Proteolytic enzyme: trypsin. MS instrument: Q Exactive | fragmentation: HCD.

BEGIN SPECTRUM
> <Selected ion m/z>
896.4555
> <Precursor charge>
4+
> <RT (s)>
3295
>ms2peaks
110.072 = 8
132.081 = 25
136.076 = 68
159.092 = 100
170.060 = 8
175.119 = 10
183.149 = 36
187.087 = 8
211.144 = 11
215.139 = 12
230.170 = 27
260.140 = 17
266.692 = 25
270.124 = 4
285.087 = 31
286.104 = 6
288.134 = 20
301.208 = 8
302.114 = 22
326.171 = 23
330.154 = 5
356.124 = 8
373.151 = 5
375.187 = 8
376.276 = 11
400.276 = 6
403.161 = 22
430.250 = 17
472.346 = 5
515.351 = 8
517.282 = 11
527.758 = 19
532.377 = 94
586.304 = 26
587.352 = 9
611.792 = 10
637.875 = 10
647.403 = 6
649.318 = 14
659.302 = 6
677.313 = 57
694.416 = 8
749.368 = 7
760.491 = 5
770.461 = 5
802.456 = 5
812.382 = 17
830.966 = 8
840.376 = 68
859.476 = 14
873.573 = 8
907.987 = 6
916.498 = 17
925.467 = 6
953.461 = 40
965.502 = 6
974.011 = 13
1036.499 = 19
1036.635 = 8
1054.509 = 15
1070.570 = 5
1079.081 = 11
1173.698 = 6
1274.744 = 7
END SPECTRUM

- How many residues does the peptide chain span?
  27 residues long.

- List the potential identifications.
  {"(+229.16)-AESC(+57.02)YLTWDAPLDNGGSEITHYIIDK(+229.16)R": "confident"}

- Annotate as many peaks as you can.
  110.072 imm(H), 136.076 imm(Y), 159.092 imm(W), 175.119 y1, 183.149 int PL-28, 211.144 int PL, 215.139 int LT, 230.170 tag ion, 260.140 int TW-28, 266.692 y2^2+, 270.124 int TW-18, 288.134 int TW, 301.208 b1, 302.114 int WD, 326.171 int PLD, 373.151 int WDA, 403.161 int TWD, 430.250 b2, 515.351 y2-17, 517.282 b3, 532.377 y2, 587.352 y7^2+, 637.875 y8^2+, 647.403 y3, 649.318 a4, 659.302 b4-18, 677.313 b4, 694.416 y9^2+, 760.491 y4, 802.456 y11^2+, 812.382 a5, 830.966 y12^2+, 840.376 b5, 859.476 y13^2+, 873.573 y5, 907.987 y14-17^2+, 916.498 y14^2+, 925.467 a6, 953.461 b6, 965.502 y15-17^2+, 974.011 y15^2+, 1036.499 b7-18, 1036.635 y6, 1054.509 b7, 1070.570 y17-17^2+, 1079.081 y17^2+, 1173.698 y7, 1274.744 y8

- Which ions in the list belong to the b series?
  b1, b2, b3, b4, b5, b6 and b7.

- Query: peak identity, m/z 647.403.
  What appears at m/z 647.403 is y3, namely the last 3 residues (DKR), charge 1+.